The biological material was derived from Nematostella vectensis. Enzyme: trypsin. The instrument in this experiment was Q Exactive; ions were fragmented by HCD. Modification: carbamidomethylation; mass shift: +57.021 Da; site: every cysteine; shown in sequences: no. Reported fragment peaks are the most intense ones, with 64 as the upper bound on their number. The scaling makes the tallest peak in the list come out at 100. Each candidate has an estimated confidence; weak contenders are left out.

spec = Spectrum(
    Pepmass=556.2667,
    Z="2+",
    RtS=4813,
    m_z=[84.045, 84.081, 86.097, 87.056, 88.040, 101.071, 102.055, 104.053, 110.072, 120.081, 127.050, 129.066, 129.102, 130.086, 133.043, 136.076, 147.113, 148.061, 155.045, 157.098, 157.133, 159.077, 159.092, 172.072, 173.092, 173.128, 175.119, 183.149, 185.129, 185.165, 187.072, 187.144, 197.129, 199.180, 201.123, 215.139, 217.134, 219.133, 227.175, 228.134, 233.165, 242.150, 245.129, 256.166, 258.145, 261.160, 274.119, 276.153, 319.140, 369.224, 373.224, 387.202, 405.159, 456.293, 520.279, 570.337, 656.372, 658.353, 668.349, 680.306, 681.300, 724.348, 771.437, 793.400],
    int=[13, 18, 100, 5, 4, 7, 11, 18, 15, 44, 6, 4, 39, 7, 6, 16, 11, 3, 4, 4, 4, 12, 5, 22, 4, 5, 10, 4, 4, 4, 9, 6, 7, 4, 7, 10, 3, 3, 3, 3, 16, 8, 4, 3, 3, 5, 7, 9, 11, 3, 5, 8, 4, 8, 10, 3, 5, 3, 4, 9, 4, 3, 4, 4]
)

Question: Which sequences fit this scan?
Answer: GNFICPFKE (prob. 0.99)

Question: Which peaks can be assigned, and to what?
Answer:
84.045,imm. E-H2O
84.081,imm. K-NH3
86.097,imm. L/I
87.056,imm. N
102.055,imm. E
120.081,imm. F
133.043,imm. C(cam)
148.061,y1
155.045,b2-NH3
172.072,b2
258.145,y2-H2O
276.153,y2
319.140,b3
373.224,PFK internal
405.159,CPF internal
520.279,y4
680.306,y5
793.400,y6

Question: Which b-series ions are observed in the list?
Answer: b2 and b3.